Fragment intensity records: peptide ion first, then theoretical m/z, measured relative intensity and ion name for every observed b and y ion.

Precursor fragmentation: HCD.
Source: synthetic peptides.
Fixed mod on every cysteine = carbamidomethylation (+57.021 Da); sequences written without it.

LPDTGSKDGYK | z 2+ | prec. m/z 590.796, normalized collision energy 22
mz[534.254]=999 "y10++"
mz[485.727]=200 "y9++"
mz[970.448]=170 "y9+"
mz[367.198]=120 "y3+"
mz[814.394]=110 "b8+"
mz[855.421]=110 "y8+"
mz[211.144]=70 "b2+"
mz[326.171]=70 "b3+"
mz[1034.479]=60 "b10+"
mz[147.113]=50 "y1+"
mz[754.373]=50 "y7+"
mz[1067.500]=50 "y10+"
mz[427.219]=20 "b4+"
mz[428.214]=20 "y8++"
mz[482.225]=20 "y4+"
mz[697.352]=20 "y6+"

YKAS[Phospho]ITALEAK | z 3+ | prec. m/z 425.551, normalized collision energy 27
mz[531.314]=999 "y5+"
mz[460.277]=649 "y4+"
mz[218.150]=390 "y2+"
mz[632.361]=270 "y6+"
mz[347.193]=260 "y3+"
mz[147.113]=200 "y1+"
mz[292.166]=100 "b2+"
mz[230.642]=80 "y4++"
mz[316.684]=80 "y6++"
mz[266.160]=70 "y5++"
mz[372.670]=60 "b6++"
mz[556.292]=50 "y10++"
mz[363.203]=30 "b3+"

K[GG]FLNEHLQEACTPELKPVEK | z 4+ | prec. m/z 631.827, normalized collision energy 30
mz[470.279]=999 "y8++"
mz[939.551]=999 "y8+"
mz[472.277]=789 "y4+"
mz[662.836]=599 "b10++"
mz[627.317]=559 "b9++"
mz[712.365]=500 "y18+++"
mz[713.456]=300 "y6+"
mz[147.113]=290 "y1+"
mz[761.388]=280 "y19+++"
mz[742.851]=260 "b11++"
mz[793.375]=260 "b12++"
mz[600.372]=250 "y5+"
mz[442.225]=240 "b6++"
mz[562.796]=230 "b8++"
mz[700.858]=200 "y12++"
mz[764.887]=190 "y13++"
mz[842.498]=180 "y7+"
mz[674.670]=130 "y17+++"
mz[821.429]=130 "y14++"
mz[276.155]=120 "y2+"
mz[357.231]=120 "y6++"
mz[883.442]=120 "b6+"
mz[390.214]=110 "b2+"
mz[503.298]=110 "b3+"
mz[520.803]=110 "y9++"
mz[746.383]=110 "b5+"
mz[906.423]=100 "b14++"
mz[498.767]=90 "b7++"
mz[636.337]=90 "y11++"
mz[593.642]=80 "y15+++"
mz[1040.599]=70 "y9+"
mz[600.818]=60 "y10++"
mz[617.341]=60 "b4+"
mz[996.526]=60 "b7+"
mz[547.955]=50 "y14+++"
mz[636.656]=40 "y16+++"
mz[889.959]=40 "y15++"
mz[962.965]=40 "b15++"
mz[1011.502]=40 "y17++"
mz[1200.629]=40 "y10+"
mz[1324.664]=40 "b10+"
mz[717.362]=30 "b17+++"
mz[1124.585]=30 "b8+"
mz[1271.666]=30 "y11+"
mz[300.689]=20 "y5++"
mz[375.224]=20 "y3+"
mz[418.547]=20 "b9+++"

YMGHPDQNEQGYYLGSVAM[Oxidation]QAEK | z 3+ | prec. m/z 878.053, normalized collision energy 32
mz[936.445]=999 "y9+"
mz[693.324]=360 "y6+"
mz[1049.530]=340 "y10+"
mz[1257.495]=270 "b11+"
mz[1420.559]=230 "b12+"
mz[879.424]=180 "y8+"
mz[629.251]=170 "b11++"
mz[1212.593]=170 "y11+"
mz[622.286]=160 "y5+"
mz[710.783]=140 "b12++"
mz[1072.415]=140 "b9+"
mz[489.191]=130 "b4+"
mz[600.741]=100 "b10++"
mz[943.373]=90 "b8+"
mz[1200.474]=90 "b10+"
mz[475.251]=80 "y4+"
mz[1583.622]=80 "b13+"
mz[347.193]=70 "y3+"
mz[147.113]=40 "y1+"
mz[276.155]=40 "y2+"
mz[829.330]=40 "b7+"
mz[536.711]=30 "b9++"
mz[701.271]=30 "b6+"
mz[1432.678]=30 "y13+"
mz[525.268]=20 "y10++"

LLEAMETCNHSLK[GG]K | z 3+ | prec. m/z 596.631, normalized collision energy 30
mz[781.359]=999 "y12++"
mz[716.837]=609 "y11++"
mz[681.319]=410 "y10++"
mz[227.175]=360 "b2+"
mz[837.901]=240 "y13++"
mz[615.798]=230 "y9++"
mz[551.277]=200 "y8++"
mz[1101.547]=120 "y8+"
mz[389.251]=110 "y2+"
mz[147.113]=100 "y1+"
mz[589.367]=100 "y4+"
mz[356.218]=80 "b3+"
mz[1000.499]=80 "y7+"
mz[726.426]=70 "y5+"
mz[840.469]=60 "y6+"
mz[1230.590]=60 "y9+"
mz[500.753]=40 "y7++"
mz[502.335]=40 "y3+"
mz[427.255]=20 "b4+"
mz[1286.550]=20 "b11+"
mz[1361.630]=10 "y10+"

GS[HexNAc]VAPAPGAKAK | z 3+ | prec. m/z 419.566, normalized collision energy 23
mz[739.446]=999 "y8+"
mz[370.227]=250 "y8++"
mz[571.356]=230 "y6+"
mz[405.745]=210 "y9++"
mz[810.483]=160 "y9+"
mz[286.182]=60 "y6++"
mz[642.393]=50 "y7+"
mz[147.113]=10 "y1+"
mz[321.700]=10 "y7++"
mz[455.279]=10 "y10++"

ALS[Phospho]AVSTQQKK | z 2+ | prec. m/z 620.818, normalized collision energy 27
mz[719.405]=999 "y6+"
mz[818.473]=400 "y7+"
mz[528.758]=260 "y9++"
mz[889.510]=240 "y8+"
mz[147.113]=160 "y1+"
mz[185.128]=160 "b2+"
mz[1056.509]=160 "y9+"
mz[632.373]=140 "y5+"
mz[352.127]=110 "b3+"
mz[522.232]=90 "b5+"
mz[275.208]=80 "y2+"
mz[423.164]=60 "b4+"
mz[445.259]=60 "y8++"
mz[531.325]=50 "y4+"
mz[403.266]=40 "y3+"

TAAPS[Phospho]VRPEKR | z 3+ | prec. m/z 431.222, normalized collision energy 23
mz[560.287]=999 "y9++"
mz[173.092]=430 "b2+"
mz[524.769]=360 "y8++"
mz[595.806]=260 "y10++"
mz[244.129]=140 "b3+"
mz[392.743]=90 "y6++"
mz[303.214]=40 "y2+"
mz[175.119]=30 "y1+"
mz[529.309]=20 "y4+"

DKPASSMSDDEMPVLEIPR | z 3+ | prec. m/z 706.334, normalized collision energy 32
mz[823.504]=999 "y7+"
mz[627.382]=559 "y5+"
mz[412.255]=350 "y7++"
mz[1163.452]=230 "b11+"
mz[514.298]=220 "y4+"
mz[726.451]=200 "y6+"
mz[385.256]=150 "y3+"
mz[272.172]=120 "y2+"
mz[1294.493]=100 "b12+"
mz[1034.410]=90 "b10+"
mz[954.544]=50 "y8+"
mz[175.119]=40 "y1+"
mz[244.129]=40 "b2+"
mz[919.383]=40 "b9+"
mz[477.776]=30 "y8++"
mz[717.324]=30 "b7+"
mz[499.251]=20 "b5+"
mz[517.708]=20 "b10++"
mz[582.230]=20 "b11++"
mz[586.283]=20 "b6+"
mz[804.356]=20 "b8+"
mz[1083.587]=20 "y9+"

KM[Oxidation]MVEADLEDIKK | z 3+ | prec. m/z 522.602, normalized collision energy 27
mz[821.353]=999 "b7+"
mz[632.361]=967 "y5+"
mz[373.226]=612 "y6++"
mz[635.289]=548 "b5+"
mz[503.319]=516 "y4+"
mz[745.445]=387 "y6+"
mz[506.247]=354 "b4+"
mz[860.472]=354 "y7+"
mz[466.258]=322 "y8++"
mz[430.740]=290 "y7++"
mz[719.352]=290 "y12++"
mz[147.113]=226 "y1+"
mz[706.326]=226 "b6+"
mz[931.509]=226 "y8+"
mz[318.148]=193 "b5++"
mz[275.208]=161 "y2+"
mz[388.292]=161 "y3+"
mz[407.178]=161 "b3+"
mz[411.180]=161 "b7++"
mz[580.314]=129 "y10++"
mz[645.834]=129 "y11++"
mz[934.437]=129 "b8+"
mz[316.684]=64 "y5++"
mz[353.667]=64 "b6++"
mz[467.722]=64 "b8++"
mz[530.780]=64 "y9++"
mz[1060.552]=64 "y9+"
mz[1178.507]=64 "b10+"
mz[276.138]=32 "b2+"
mz[710.347]=32 "b12++"
mz[1291.591]=32 "b11+"

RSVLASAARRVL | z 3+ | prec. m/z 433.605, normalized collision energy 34
mz[456.293]=999 "b4+"
mz[343.209]=882 "b3+"
mz[571.854]=699 "y11++"
mz[527.330]=616 "b5+"
mz[528.338]=400 "y10++"
mz[422.262]=266 "y8++"
mz[614.362]=250 "b6+"
mz[478.804]=216 "y9++"
mz[132.102]=133 "y1+"
mz[387.271]=117 "y3+"
mz[456.772]=100 "b9++"
mz[244.140]=67 "b2+"
mz[685.399]=67 "b7+"
mz[228.650]=50 "b4++"
mz[264.169]=50 "b5++"
mz[534.823]=50 "b10++"
mz[231.170]=33 "y2+"
mz[307.708]=33 "y5++"
mz[386.743]=33 "y7++"
mz[584.357]=33 "b11++"
mz[843.516]=33 "y8+"
mz[772.479]=17 "y7+"
mz[956.600]=17 "y9+"

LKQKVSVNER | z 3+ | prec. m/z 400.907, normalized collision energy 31
mz[604.305]=999 "y5+"
mz[544.315]=639 "y9++"
mz[418.204]=619 "y3+"
mz[703.373]=529 "y6+"
mz[517.273]=290 "y4+"
mz[175.119]=230 "y1+"
mz[831.468]=200 "y7+"
mz[480.267]=160 "y8++"
mz[416.238]=140 "y7++"
mz[242.186]=100 "b2+"
mz[299.208]=90 "b5++"
mz[304.162]=80 "y2+"
mz[370.245]=80 "b3+"
mz[959.527]=70 "y8+"
mz[342.724]=30 "b6++"
mz[498.340]=30 "b4+"
mz[259.140]=20 "y4++"
mz[352.190]=20 "y6++"
mz[597.408]=20 "b5+"
mz[249.674]=10 "b4++"
mz[392.258]=10 "b7++"

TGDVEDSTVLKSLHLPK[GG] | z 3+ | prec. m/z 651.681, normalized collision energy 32
mz[358.208]=999 "y2+"
mz[274.103]=390 "b3+"
mz[159.076]=190 "b2+"
mz[790.936]=170 "y13++"
mz[471.293]=130 "y3+"
mz[131.081]=110 "y1++"
mz[897.983]=110 "y15++"
mz[1049.647]=90 "y8+"
mz[261.156]=80 "y1+"
mz[726.414]=80 "y12++"
mz[808.468]=80 "y6+"
mz[936.562]=80 "y7+"
mz[840.470]=70 "y14++"
mz[926.494]=70 "y16++"
mz[668.901]=60 "y11++"
mz[608.351]=50 "y4+"
mz[373.172]=30 "b4+"
mz[1148.715]=30 "y9+"
mz[625.385]=20 "y10++"
mz[1249.763]=20 "y10+"
mz[525.327]=10 "y8++"
mz[574.861]=10 "y9++"
mz[741.875]=10 "b14++"
mz[798.417]=10 "b15++"

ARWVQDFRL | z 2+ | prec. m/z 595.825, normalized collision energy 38
mz[756.379]=999 "b6+"
mz[435.271]=699 "y3+"
mz[963.505]=160 "y7+"
mz[777.425]=110 "y6+"
mz[228.146]=100 "b2+"
mz[678.357]=100 "y5+"
mz[641.352]=80 "b5+"
mz[513.293]=70 "b4+"
mz[903.447]=50 "b7+"
mz[414.225]=40 "b3+"
mz[550.298]=40 "y4+"
mz[288.203]=30 "y2+"
mz[132.102]=20 "y1+"
mz[530.278]=20 "b8++"
mz[378.693]=10 "b6++"